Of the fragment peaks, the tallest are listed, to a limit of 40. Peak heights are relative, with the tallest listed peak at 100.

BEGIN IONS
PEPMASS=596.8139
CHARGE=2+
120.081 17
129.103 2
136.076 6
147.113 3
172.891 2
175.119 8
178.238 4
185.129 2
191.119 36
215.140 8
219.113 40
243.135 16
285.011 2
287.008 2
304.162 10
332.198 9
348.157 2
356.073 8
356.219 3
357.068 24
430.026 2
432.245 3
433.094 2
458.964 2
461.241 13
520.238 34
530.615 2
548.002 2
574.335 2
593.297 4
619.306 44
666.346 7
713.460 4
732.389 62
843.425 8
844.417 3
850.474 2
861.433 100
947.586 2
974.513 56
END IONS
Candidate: AFIELVSEER
Match probability: 0.99
Mods: none | Calculated monoisotopic mass: 1191.6136 Da | Intensity explained: 83% | Taxon: Trichoplusia ni | Precursor neutral mass: 1191.613 Da | Order taken from the database: A1-F2, S7-E8
Annotated peaks:
- y7, 861.433
- y6, 732.389
- y8, 974.513
- y5, 619.306
- b2, 219.113
- a2, 191.119
- y4, 520.238
- Imm-F, 120.081
- internal-IE, 243.135
- b4, 461.241
- y2, 304.162
- b3, 332.198
- internal-IE-CO, 215.140
- y7-H2O, 843.425
- y1, 175.119
- internal-IEL, 356.219

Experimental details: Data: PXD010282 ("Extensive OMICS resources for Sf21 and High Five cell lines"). The study covers Spodoptera frugiperda and Trichoplusia ni. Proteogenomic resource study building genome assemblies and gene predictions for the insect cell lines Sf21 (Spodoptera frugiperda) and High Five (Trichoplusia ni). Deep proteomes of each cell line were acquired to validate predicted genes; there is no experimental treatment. The sample: strain: High Five; material: cells; extract: tryptic peptides, high pH reversed-phase prefractionated; method: MaxQuant Andromeda peak list, HCD FTMS. The digesting enzyme was trypsin. The peak lists were processed by MaxQuant, which moves fragments of known charge to their 1+ m/z.